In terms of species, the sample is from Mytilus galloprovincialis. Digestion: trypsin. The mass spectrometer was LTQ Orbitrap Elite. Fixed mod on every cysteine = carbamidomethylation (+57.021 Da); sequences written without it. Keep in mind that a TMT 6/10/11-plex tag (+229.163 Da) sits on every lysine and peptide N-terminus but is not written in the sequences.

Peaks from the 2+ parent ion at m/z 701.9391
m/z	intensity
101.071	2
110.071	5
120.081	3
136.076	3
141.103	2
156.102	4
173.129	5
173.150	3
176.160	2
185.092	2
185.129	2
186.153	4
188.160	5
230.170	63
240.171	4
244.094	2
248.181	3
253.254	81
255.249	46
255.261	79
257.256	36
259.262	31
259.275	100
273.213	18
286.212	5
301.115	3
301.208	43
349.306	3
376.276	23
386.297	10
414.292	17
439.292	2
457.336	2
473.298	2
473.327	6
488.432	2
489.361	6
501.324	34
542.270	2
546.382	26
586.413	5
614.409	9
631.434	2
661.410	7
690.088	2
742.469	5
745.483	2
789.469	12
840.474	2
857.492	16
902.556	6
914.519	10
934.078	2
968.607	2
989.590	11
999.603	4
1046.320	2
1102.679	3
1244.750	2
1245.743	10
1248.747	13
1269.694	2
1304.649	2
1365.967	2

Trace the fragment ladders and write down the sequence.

The precursor, m/z 701.9391 with charge state 2+, has neutral mass 1401.864 Da.

y series, C-terminal end first, starting from the mass of water plus a proton (19.018):
y1 376.276: +357.258 = K(+229.16)
y2 489.361: +113.085 = L/I
y3 546.382: +57.021 = G
y4 661.410: +115.028 = D
y5 789.469: +128.059 = Q
y6 902.556: +113.087 = L/I
y7 989.590: +87.034 = S
y8 1102.679: +113.089 = L/I
Gap between the last y ion and the whole peptide (MH+): 300.19 = A with the terminal +229.16

Starting from a proton (1.007), the b series reads from the N-terminus:
b1 301.208: +300.201 = A with the terminal +229.16
b2 414.292: +113.084 = L/I
b3 501.324: +87.032 = S
b4 614.409: +113.085 = L/I
b5 742.469: +128.060 = Q
b6 857.492: +115.023 = D
b7 914.519: +57.027 = G
Gap from the last b ion to MH+ - H2O: 470.34 = possibly K(+229.16) + L/I (order not shown)

AISIQDGIK, calculated mass 1401.860 Da, is the peptide that was matched. The mass differences alone cannot distinguish L from I.

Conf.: 0.99
Peak identities:
- 230.170: tag ion
- 301.208: b1
- 501.324: b3
- 546.382: y3
- 376.276: y1
- 273.213: a1
- 414.292: b2
- 857.492: b6
- 789.469: y5
- 989.590: y7
- 386.297: a2
- 914.519: b7
- 614.409: b4
- 661.410: y4
- 902.556: y6
- 473.327: a3
- 489.361: y2
- 742.469: b5
- 586.413: a4
- 1102.679: y8
- 301.115: int. QDG
- 101.071: Q immonium
- 840.474: b6-NH3